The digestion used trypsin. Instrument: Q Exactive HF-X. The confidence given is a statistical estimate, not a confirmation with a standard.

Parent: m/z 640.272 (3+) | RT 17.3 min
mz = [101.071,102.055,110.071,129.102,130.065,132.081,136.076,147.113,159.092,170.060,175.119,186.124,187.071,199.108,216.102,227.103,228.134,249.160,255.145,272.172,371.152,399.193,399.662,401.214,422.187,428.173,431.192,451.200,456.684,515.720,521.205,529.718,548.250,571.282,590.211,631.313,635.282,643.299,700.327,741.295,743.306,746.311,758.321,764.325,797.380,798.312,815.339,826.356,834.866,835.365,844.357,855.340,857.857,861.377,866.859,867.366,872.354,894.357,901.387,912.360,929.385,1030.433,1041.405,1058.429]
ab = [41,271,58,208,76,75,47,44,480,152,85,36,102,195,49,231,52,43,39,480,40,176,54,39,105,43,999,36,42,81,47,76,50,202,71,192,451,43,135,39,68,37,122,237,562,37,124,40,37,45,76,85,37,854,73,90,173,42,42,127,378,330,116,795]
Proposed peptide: WGQRDDGGGEPESM(ox)EPR
Confidence: 99%
Formula: C77H115N25O31S | Monoisotopic mass: 1917.7912 Da | Matched intensity: 86% | Bond coverage: 12 of 16 | Precursor neutral mass: 1917.794 Da | Termini: one end was not made by the enzyme | Order not shown by the fragments: G2-D5
Ion assignments: 175.119 = y1 | 272.172 = y2 | 401.214 = y3 | 548.250 = y4 | 635.282 = y5 | 764.325 = y6 | 861.377 = y7 | 431.192 = y7^2 | 866.859 = y16^2 | 643.299 = b5 | 758.321 = b6 | 815.339 = b7 | 929.385 = b9 | 1058.429 = b10 | 529.718 = b10^2 | 255.145 = y2-NH3 | 571.282 = y5-CH4SO | 700.327 = y6-CH4SO | 746.311 = y6-H2O | 797.380 = y7-CH4SO | 844.357 = y7-NH3 | 399.193 = y7-CH4SO^2 | 422.187 = y7-H2O^2 | 834.866 = y16-CH4SO^2 | 857.857 = y16-H2O^2 | 741.295 = b6-NH3 | 371.152 = b6-NH3^2 | 798.312 = b7-NH3 | 399.662 = b7-NH3^2 | 855.340 = b8-NH3 | 428.173 = b8-NH3^2 | 912.360 = b9-NH3 | 456.684 = b9-NH3^2 | 1041.405 = b10-NH3 | 521.205 = b10-NH3^2 | 901.387 = a9 | 1030.433 = a10 | 187.071 = int(GE) | 199.108 = int(EP-CO) | 227.103 = int(EP) | 590.211 = int(PESM(ox)E) | 101.071 = imm(Q) | 102.055 = imm(E) | 159.092 = imm(W) | 835.365 = y16-CH4SO^2 13C | 867.366 = y16^2 13C